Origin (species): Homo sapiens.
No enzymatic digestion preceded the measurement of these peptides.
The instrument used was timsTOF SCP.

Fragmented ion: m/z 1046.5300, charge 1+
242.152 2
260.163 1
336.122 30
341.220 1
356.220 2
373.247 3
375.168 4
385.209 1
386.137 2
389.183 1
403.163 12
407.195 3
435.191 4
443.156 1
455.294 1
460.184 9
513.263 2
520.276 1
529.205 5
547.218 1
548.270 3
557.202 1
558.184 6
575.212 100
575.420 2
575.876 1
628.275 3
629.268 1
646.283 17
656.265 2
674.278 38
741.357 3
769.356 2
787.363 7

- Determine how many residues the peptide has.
  Number of residues: 9.

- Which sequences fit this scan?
  [Gln->pyro-Glu]-QQYGDVLQI
Conf.: 99%

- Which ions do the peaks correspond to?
  242.15  y2-H2O
260.16  y2
336.12  int. YGD
341.22  int. VLQ
373.25  y3
375.17  a3
385.21  int. GDVL
403.16  b3
435.19  int. YGDV
443.16  b4-NH3
455.29  y4-NH3
460.18  b4
547.22  a5
557.20  b5-H2O
558.18  b5-NH3
575.21  b5
646.28  a6
656.27  b6-H2O
674.28  b6
769.36  b7-H2O
787.36  b7

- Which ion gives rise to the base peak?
  What appears at m/z 575.212 is b5, namely the first 5 residues (QQYGD), charge 1+.